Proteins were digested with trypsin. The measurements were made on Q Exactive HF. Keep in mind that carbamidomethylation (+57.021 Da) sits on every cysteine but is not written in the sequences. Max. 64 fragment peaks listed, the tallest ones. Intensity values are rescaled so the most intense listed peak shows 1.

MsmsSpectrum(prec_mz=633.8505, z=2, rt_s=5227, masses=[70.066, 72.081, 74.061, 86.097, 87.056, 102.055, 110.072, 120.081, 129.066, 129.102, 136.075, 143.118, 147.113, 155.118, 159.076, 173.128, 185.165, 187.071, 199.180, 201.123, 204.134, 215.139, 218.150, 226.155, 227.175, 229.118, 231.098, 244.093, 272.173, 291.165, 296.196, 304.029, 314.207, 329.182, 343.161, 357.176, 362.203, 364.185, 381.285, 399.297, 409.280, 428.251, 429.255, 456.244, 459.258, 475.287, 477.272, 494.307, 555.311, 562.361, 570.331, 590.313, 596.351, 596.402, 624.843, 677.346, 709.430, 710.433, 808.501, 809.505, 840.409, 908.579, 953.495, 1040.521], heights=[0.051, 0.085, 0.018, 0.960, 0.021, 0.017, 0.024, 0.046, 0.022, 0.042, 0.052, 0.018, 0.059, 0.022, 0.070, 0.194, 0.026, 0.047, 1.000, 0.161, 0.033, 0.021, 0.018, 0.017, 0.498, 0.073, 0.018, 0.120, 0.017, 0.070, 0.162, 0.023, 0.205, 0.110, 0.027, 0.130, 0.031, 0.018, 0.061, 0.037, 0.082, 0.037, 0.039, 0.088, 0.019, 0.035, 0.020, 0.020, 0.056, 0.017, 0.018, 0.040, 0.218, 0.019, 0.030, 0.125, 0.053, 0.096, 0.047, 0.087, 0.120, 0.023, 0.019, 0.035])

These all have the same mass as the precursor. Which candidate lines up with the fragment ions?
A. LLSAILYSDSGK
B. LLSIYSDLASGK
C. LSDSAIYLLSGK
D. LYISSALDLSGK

Option B.

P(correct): 99%
Interpreted peaks: 86.097 -> immonium L/I, 129.102 -> y(1)-H2O+, 136.075 -> immonium Y, 147.113 -> y(1)+, 159.076 -> int AS, 173.128 -> int LS-CO, 199.180 -> a(2)+, 201.123 -> int LS, 204.134 -> y(2)+, 227.175 -> b(2)+, 229.118 -> int DL, 291.165 -> y(3)+, 296.196 -> b(3)-H2O+, 314.207 -> b(3)+, 329.182 -> int LASG, 362.203 -> y(4)+, 364.185 -> int SIY, 409.280 -> b(4)-H2O+, 475.287 -> y(5)+, 477.272 -> int LSIY, 590.313 -> y(6)+, 624.843 -> p-H2O++, 677.346 -> y(7)+, 840.409 -> y(8)+, 953.495 -> y(9)+, 1040.521 -> y(10)+
Likely interfering peptide: GADIVVIPAGVPR (2+), giving 129.066 -> b(2)+, 244.093 -> b(3)+, 272.173 -> y(2)+, 357.176 -> b(4)+, 456.244 -> b(5)+, 555.311 -> b(6)+, 596.351 -> y(6)+, 709.430 -> y(7)+, 808.501 -> y(8)+